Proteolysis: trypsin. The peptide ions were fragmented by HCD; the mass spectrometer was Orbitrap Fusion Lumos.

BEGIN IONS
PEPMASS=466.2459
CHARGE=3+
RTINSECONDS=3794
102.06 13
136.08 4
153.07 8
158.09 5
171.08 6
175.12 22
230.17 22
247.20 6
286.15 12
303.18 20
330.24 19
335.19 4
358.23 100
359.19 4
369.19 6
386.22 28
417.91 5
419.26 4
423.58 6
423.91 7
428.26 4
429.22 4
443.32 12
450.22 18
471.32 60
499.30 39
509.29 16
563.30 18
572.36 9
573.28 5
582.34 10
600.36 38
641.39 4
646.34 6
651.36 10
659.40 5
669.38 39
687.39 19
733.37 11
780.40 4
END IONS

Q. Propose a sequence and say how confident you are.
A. [TMT6plex]-QLESM[Oxidation]LM[Oxidation]QR [very high]

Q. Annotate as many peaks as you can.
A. 102.06: imm(E); 158.09: y1-17; 175.12: y1; 230.17: cleaved tag; 286.15: y2-17; 303.18: y2; 330.24: a1; 358.23: b1; 386.22: y3-64; 443.32: a2; 450.22: y3; 471.32: b2; 499.30: y4-64; 563.30: y4; 572.36: a3; 600.36: b3; 646.34: y5-64; 659.40: a4; 669.38: b4-18; 687.39: b4; 733.37: y6-64

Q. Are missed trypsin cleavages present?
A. No site was missed.

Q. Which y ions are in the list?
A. y1, y2, y3 and y4.

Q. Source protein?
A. Protein translocase subunit SecY (secY, B8G1Y6), residues 414 to 422.

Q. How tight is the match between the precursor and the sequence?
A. That is an error of +7.5 ppm, since the calculated m/z is 466.2424.